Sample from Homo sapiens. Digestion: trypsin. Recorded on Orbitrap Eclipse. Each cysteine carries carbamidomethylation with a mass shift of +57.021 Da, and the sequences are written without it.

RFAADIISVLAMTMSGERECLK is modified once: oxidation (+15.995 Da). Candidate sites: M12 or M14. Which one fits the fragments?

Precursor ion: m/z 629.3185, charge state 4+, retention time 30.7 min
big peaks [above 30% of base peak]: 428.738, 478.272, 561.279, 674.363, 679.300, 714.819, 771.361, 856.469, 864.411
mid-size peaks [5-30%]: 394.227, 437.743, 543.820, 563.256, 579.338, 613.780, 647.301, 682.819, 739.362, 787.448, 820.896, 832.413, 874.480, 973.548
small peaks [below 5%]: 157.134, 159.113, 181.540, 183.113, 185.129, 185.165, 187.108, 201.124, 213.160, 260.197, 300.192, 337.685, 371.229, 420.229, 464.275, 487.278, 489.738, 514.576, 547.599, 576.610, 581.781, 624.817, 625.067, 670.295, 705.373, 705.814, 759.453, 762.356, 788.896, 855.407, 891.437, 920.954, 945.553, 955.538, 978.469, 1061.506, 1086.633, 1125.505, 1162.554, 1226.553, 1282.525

The site is M14: RFAADIISVLAMTM(ox)SGERECLK. Supporting ion data: y9²⁺ at 563.256, y10²⁺ at 613.780 and y10 at 1226.553. Fit: M14, not M12.

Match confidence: 99%
Peaks accounted for: 157.134: int LA-CO, 159.113: int SV-CO, 183.113: int IS-H2O, 185.129: int LA, 185.165: int VL-CO, 187.108: int SV, 201.124: int IS, 213.160: int VL, 260.197: y2, 300.192: int ISV, 337.685: b6²⁺, 371.229: int SVLA, 394.227: b7²⁺, 420.229: y3, 428.738: b8-H2O²⁺, 437.743: b8²⁺, 478.272: b9-H2O²⁺, 487.278: b9²⁺, 489.738: y8²⁺, 514.576: y13³⁺, 543.820: b10²⁺, 547.599: y14³⁺, 561.279: b5, 563.256: y9²⁺, 576.610: y15³⁺, 579.338: b11²⁺, 581.781: y10-CH4SO²⁺, 613.780: y10²⁺, 624.817: prec-H2O⁴⁺, 625.067: prec-NH3⁴⁺, 647.301: y11-CH4SO²⁺, 670.295: y11-H2O²⁺, 674.363: b6, 679.300: y11²⁺, 682.819: y12-CH4SO²⁺, 705.373: y5, 705.814: y12-H2O²⁺, 714.819: y12²⁺, 739.362: y13-CH4SO²⁺, 759.453: a7, 762.356: y13-H2O²⁺, 771.361: y13²⁺, 787.448: b7, 788.896: y14-CH4SO²⁺, 820.896: y14²⁺, 832.413: b16-NH3²⁺, 855.407: y15-H2O²⁺, 856.469: b8-H2O, 864.411: y15²⁺, 874.480: b8, 891.437: y7, 920.954: y16²⁺, 945.553: a9, 955.538: b9-H2O, 973.548: b9, 978.469: y8, 1061.506: y9-CH4SO, 1086.633: b10, 1125.505: y9, 1162.554: y10-CH4SO, 1226.553: y10